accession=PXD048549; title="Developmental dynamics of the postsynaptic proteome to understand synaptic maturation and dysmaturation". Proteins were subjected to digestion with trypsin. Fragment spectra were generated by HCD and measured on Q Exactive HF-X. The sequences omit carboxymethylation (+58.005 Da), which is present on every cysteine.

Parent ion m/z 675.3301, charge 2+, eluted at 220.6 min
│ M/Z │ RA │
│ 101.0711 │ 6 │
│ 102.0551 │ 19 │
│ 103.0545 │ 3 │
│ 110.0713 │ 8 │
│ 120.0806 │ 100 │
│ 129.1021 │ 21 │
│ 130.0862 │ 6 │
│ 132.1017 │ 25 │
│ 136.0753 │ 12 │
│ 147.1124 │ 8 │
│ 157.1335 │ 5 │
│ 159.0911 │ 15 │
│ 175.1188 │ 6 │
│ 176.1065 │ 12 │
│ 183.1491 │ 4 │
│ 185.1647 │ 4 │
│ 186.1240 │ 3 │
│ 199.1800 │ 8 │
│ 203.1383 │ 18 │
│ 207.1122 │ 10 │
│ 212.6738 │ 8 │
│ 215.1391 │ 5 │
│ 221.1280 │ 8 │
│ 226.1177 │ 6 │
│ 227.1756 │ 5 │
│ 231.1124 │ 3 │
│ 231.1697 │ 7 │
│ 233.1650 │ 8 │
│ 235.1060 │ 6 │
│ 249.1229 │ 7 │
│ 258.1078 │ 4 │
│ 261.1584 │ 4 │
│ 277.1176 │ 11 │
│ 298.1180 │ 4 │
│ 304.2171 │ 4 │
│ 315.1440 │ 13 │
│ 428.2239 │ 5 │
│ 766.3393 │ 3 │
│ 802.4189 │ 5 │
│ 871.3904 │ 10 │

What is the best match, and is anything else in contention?
1. WQIGEQEFEAL (fairly high, 90%)

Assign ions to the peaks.
mz,ion
101.0711,imm Q
102.0551,imm E
120.0806,imm F
132.1017,y1
159.0911,imm W
203.1383,y2
249.1229,int(EF-CO)
258.1078,int(EQ)
277.1176,int(EF)
298.1180,b2-NH3
315.1440,b2
428.2239,b3
871.3904,b7

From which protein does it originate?
Alpha-adducin (Add1, Q9QYC0, Mus musculus), residues 370 to 380; it is shared, with other genes numbering 1.

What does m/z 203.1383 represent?
The peak at m/z 203.1383 belongs to y2, i.e. the last 2 residues (AL), charge 1+.

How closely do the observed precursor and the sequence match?
Using the theoretical m/z of 675.3222, one obtains an error of +11.6 ppm.